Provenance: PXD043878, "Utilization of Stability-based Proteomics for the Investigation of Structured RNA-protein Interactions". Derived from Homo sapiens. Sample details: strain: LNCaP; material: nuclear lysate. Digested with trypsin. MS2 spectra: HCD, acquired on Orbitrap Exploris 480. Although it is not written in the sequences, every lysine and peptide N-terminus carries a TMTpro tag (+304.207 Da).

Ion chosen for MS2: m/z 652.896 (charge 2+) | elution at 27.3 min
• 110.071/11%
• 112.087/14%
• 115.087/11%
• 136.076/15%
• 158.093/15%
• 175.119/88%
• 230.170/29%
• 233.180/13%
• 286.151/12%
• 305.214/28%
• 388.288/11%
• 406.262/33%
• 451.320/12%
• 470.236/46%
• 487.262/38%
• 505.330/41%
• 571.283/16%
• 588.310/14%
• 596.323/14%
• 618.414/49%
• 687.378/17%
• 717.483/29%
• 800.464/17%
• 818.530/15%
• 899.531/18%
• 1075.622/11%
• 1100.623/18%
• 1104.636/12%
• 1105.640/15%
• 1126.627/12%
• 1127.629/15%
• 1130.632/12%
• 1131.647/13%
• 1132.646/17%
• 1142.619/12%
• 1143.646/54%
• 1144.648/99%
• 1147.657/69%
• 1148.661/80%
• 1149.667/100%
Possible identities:
#1 TVIVTPSQR - 99%
Modifications: only the fixed ones
Explained intensity: 43%
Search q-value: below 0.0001
Protein: Phosphoenolpyruvate carboxykinase [GTP], mitochondrial (PCK2, Q16822)
Location: 109-117
Taxon: Homo sapiens
Measured neutral mass: 1303.777 Da
Fragment matches:
175.12 y_1
487.26 y_4
588.31 y_5
687.38 y_6
800.46 y_7
899.53 y_8
406.26 b_1
505.33 b_2
618.41 b_3
717.48 b_4
818.53 b_5
158.09 y_1-NH3
286.15 y_2-NH3
470.24 y_4-NH3
571.28 y_5-NH3
112.09 Imm-R-NH3
305.21 cleaved tag